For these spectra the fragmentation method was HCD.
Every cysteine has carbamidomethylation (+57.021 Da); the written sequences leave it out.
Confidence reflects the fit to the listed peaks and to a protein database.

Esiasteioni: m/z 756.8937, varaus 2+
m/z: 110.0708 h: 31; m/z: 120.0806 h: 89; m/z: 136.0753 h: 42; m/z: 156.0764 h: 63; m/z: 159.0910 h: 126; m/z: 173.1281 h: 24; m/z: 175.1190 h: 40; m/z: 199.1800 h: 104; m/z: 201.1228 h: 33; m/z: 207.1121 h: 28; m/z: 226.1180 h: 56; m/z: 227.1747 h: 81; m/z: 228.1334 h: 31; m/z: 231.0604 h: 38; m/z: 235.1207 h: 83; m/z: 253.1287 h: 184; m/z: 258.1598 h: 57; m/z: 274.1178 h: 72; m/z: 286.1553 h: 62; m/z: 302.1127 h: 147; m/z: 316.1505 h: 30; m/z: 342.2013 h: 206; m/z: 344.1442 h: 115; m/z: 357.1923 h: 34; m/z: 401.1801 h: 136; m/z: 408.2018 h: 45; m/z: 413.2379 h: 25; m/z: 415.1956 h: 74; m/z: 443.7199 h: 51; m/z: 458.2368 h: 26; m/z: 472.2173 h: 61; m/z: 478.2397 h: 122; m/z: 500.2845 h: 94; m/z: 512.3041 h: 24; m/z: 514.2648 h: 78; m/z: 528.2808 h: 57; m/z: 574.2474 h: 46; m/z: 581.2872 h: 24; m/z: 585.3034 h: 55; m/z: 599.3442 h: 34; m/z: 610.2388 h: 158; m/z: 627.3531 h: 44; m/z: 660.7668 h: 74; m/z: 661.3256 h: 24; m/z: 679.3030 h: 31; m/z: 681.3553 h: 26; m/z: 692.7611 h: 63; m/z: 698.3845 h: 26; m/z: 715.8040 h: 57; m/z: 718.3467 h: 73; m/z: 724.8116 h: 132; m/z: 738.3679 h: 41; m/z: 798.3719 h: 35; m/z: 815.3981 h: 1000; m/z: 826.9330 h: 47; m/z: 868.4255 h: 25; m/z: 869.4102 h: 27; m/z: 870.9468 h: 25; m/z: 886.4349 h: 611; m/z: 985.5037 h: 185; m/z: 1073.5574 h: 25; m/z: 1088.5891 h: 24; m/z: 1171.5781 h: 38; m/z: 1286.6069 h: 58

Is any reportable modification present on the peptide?
The answer is no.

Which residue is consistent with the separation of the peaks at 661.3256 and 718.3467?
The spacing comes out at 57.0211. That corresponds to glycine (G), residue mass 57.0215.

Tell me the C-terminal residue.
It is arginine (R).

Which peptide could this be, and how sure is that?
LLDWVAPGPSTGSGR
Posterior probability: 99%

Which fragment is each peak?
815.3981  y9+
886.4349  y10+
342.2013  b3+
985.5037  y11+
302.1127  DW internal
401.1801  DWV internal
159.0910  imm W
199.1800  a2+
500.2845  a4+
227.1747  b2+
514.2648  LDWV internal
415.1956  LDW internal
718.3467  y8+
274.1178  DW-CO internal
286.1553  WV internal
472.2173  DWVA internal
1286.6069  y13+
258.1598  WV-CO internal
528.2808  b4+
226.1180  APG internal
443.7199  y10++
408.2018  y9++
627.3531  b5+
175.1190  y1+
1171.5781  y12+
798.3719  y9-NH3+
357.1923  WVA internal
869.4102  y10-NH3+
698.3845  b6+
868.4255  y10-H2O+
661.3256  y7+